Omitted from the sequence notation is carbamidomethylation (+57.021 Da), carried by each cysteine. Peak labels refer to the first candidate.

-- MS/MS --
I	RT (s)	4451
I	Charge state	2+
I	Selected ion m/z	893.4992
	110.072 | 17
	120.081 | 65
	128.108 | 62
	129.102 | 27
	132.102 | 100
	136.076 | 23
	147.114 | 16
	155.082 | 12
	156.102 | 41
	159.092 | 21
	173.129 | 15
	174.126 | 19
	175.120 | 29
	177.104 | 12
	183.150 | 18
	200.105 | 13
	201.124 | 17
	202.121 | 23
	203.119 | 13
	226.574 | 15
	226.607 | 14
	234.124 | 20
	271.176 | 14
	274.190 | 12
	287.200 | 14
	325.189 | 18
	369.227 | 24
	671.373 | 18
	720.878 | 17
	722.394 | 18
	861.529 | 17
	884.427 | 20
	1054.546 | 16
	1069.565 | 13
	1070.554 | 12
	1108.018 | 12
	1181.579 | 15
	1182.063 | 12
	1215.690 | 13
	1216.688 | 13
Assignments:
F immonium: 120.081
y1: 175.120
y3: 369.227
Best candidate: SVSGASSFNALLAVLPPR (low)

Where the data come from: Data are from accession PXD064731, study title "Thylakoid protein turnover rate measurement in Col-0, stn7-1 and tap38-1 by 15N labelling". Sample from Arabidopsis thaliana. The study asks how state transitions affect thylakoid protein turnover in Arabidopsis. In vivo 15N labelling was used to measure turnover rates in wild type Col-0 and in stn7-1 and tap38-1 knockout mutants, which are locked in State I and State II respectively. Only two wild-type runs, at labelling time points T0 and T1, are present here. Conditions of this sample: strain: Col-0; genotype: wild type; treatment: 15N metabolic labelling. The protease here was trypsin. These are HCD spectra acquired on Orbitrap Exploris 240.